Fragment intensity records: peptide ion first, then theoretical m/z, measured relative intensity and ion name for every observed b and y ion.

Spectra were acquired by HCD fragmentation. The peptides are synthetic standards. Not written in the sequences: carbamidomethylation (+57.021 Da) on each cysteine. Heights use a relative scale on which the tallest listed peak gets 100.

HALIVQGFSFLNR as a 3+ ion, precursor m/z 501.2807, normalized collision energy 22
```
> 175.12 3 "y1+"
> 209.10 3 "b2+"
> 267.67 13 "b5++"
> 275.16 6 "y4++"
> 289.16 11 "y2+"
> 318.68 9 "y5++"
> 322.19 5 "b3+"
> 331.70 25 "b6++"
> 360.21 36 "b7++"
> 392.21 12 "y6++"
> 402.25 30 "y3+"
> 420.72 4 "y7++"
> 433.75 5 "b8++"
> 435.27 55 "b4+"
> 477.26 10 "b9++"
> 484.75 9 "y8++"
> 534.34 62 "b5+"
> 549.31 40 "y4+"
> 636.35 100 "y5+"
> 662.40 24 "b6+"
> 719.42 57 "b7+"
> 783.41 18 "y6+"
> 840.44 73 "y7+"
> 866.49 7 "b8+"
> 953.52 4 "b9+"
> 968.49 6 "y8+"
```

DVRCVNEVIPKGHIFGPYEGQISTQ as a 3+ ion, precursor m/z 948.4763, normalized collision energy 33
```
> 147.08 100 "y1+"
> 215.10 1 "b2+"
> 248.12 59 "y2+"
> 266.12 1 "b4++"
> 335.16 15 "y3+"
> 371.20 4 "b3+"
> 372.68 3 "b6++"
> 437.20 16 "b7++"
> 448.24 4 "y4+"
> 486.73 7 "b8++"
> 531.23 2 "b4+"
> 543.27 2 "b9++"
> 630.30 4 "b5+"
> 684.36 1 "b12++"
> 744.35 5 "b6+"
> 752.89 7 "b13++"
> 809.43 4 "b14++"
> 873.39 22 "b7+"
> 882.96 5 "b15++"
> 911.48 5 "b16++"
> 972.46 21 "b8+"
> 1022.48 1 "y9+"
> 1041.53 3 "b18++"
> 1085.54 38 "b9+"
> 1106.05 2 "b19++"
> 1107.56 1 "y20++"
> 1134.57 4 "b20++"
> 1182.59 1 "b10+"
> 1198.59 9 "b21++"
> 1255.14 1 "b22++"
> 1310.69 1 "b11+"
```

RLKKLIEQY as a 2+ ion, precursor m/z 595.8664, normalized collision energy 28
```
> 182.08 21 "y1+"
> 310.14 16 "y2+"
> 376.78 5 "b6++"
> 398.29 7 "b3+"
> 439.18 4 "y3+"
> 441.30 14 "b7++"
> 505.33 100 "b8++"
> 526.38 10 "b4+"
> 552.27 4 "y4+"
> 639.47 13 "b5+"
> 752.55 38 "b6+"
> 793.45 3 "y6+"
> 881.59 36 "b7+"
> 1009.65 3 "b8+"
```

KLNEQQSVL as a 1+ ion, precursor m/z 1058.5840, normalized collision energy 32
```
> 356.23 15 "b3+"
> 574.32 8 "y5+"
> 613.33 40 "b5+"
> 741.39 46 "b6+"
> 828.42 52 "b7+"
> 927.49 100 "b8+"
```